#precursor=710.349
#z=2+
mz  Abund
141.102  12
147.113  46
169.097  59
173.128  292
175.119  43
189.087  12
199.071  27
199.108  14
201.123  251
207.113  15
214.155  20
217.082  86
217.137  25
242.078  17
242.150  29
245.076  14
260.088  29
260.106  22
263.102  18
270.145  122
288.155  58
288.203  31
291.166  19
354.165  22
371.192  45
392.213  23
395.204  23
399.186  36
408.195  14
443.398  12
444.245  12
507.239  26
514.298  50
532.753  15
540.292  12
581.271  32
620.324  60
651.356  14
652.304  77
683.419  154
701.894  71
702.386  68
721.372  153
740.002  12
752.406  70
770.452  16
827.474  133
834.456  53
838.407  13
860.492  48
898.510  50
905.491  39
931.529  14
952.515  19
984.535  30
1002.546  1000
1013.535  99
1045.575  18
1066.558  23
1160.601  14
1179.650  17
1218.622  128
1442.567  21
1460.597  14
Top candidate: DGSFDAGSPGLQLR
Certainty: 90%
Chemical formula: C60H94N18O22 | Monoisotopic mass: 1418.6790 Da | Matched intensity: 15% | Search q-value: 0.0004 | Organism: Mus musculus | Residues the ladder does not order: D1-S3, P9-Q12
Fragment annotation:
y1	175.119
y2	288.203
y6	683.419
y7	770.452
y8	827.474
y9	898.510
y10	1013.535
y11	1160.601
b3	260.088
b3-H2O	242.078

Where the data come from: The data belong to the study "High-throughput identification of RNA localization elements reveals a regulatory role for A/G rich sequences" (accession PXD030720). Source organism: Mus musculus. Proteolytic enzyme: trypsin. MS used: Q Exactive HF. Fragment m/z values are singly charged equivalents where a charge could be assigned, and as recorded otherwise.